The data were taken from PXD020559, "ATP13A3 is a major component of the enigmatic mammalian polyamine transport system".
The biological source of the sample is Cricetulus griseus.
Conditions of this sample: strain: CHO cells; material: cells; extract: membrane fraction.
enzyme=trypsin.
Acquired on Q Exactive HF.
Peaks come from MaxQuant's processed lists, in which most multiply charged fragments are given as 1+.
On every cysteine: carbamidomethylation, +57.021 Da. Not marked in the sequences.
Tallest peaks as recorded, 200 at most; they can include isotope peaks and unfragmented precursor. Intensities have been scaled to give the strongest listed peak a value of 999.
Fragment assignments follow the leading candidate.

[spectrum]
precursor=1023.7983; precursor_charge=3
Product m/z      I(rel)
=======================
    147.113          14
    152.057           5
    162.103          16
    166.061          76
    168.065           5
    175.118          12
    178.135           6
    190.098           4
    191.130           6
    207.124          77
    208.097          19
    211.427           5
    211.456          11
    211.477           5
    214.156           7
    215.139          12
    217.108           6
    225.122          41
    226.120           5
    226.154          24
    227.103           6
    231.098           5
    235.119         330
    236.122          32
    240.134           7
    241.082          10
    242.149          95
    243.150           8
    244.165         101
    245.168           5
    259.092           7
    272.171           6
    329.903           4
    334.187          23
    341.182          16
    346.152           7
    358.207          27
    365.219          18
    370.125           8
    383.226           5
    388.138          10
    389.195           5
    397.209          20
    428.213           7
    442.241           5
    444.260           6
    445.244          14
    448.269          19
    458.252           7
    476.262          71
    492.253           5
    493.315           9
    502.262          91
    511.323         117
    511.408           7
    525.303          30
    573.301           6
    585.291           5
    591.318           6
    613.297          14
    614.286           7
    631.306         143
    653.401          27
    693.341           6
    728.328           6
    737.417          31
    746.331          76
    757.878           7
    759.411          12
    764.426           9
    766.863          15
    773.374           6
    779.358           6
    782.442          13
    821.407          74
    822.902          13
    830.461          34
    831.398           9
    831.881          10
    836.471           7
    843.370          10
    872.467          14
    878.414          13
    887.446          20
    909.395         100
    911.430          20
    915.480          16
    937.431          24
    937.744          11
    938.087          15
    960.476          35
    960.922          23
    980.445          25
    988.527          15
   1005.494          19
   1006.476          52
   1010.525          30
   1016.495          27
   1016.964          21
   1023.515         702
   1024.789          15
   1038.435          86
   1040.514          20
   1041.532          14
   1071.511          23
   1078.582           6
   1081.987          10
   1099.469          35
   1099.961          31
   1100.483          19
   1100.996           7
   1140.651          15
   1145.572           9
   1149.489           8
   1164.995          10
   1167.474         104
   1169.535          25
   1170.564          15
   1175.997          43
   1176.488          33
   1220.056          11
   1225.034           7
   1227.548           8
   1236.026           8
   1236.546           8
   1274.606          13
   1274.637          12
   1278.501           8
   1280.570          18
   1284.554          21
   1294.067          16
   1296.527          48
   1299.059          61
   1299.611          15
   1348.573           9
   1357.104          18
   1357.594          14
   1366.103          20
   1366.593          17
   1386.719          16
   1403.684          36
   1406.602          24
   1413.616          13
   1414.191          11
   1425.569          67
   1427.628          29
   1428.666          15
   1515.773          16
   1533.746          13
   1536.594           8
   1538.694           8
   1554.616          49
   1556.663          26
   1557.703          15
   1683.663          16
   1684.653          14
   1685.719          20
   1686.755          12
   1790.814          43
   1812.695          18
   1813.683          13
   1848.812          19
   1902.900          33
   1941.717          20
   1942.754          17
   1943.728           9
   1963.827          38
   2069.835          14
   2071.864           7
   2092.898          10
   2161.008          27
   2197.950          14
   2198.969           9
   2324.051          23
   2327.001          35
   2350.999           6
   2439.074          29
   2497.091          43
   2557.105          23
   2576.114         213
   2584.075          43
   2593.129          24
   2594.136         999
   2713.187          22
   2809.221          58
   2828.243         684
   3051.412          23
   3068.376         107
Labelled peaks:
y1	147.113
y2	244.165
y3	358.207
y4	445.244
y5	502.262
y6	631.306
y7	746.331
y8	909.395
y9	1038.435
y10	1167.474
y11	1296.527
y12	1425.569
y13	1554.616
y14	1683.663
y15	1812.695
y16	1941.717
y17	2069.835
y18	2197.950
y18++	1099.469
y19	2327.001
y21	2497.091
y22	2594.136
y23++	1366.103
y24	2828.243
b2	242.149
b4	476.262
b8	872.467
b12	1386.719
b13	1515.773
b14++	822.902
b15++	887.446
b16	1902.900
b17++	1016.495
b18	2161.008
b19	2324.051
b20	2439.074
b20++	1220.056
b21++	1284.554
b24++	1413.616
y2-H2O	226.154
y3-NH3	341.182
y4-NH3	428.213
y6-NH3	614.286
y7-H2O	728.328
y10-H2O	1149.489
y11-H2O	1278.501
y13-H2O	1536.594
y22-H2O	2576.114
y23-H2O	2713.187
y23-H2O++	1357.104
b2-NH3	225.122
b4-H2O	458.252
b6-NH3	613.297
b24-NH3	2809.221
a2	214.156
a4	448.269
internal PH-CO	207.124
internal QP	226.120
internal EE-CO	231.098
internal PH	235.119
internal EE-H2O	241.082
internal EE	259.092
internal EEE-H2O	370.125
internal EEE	388.138
internal PHPG	389.195
internal PGLE	397.209
internal PGLEK	525.303
internal PGLEKK	653.401
internal PH iso1	236.122
b2 iso1	243.150
y2 iso1	245.168
y18++ iso1	1099.961
y23-H2O++ iso1	1357.594
y23++ iso1	1366.593
y14 iso1	1684.653
y15 iso1	1813.683
y18 iso1	2198.969
Plausible peptides:
  LQPHPGLEKKEEEEEEEEYDEGSNPK, confident
Modifications: none
Elemental formula: C130H197N33O53
Calculated mass: 3068.3734 Da
Intensity explained: 62%
Bond coverage: 23 of 25
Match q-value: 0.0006
Measured neutral mass: 3068.373 Da
Stretches of unproven order: L1-Q2, G6-L7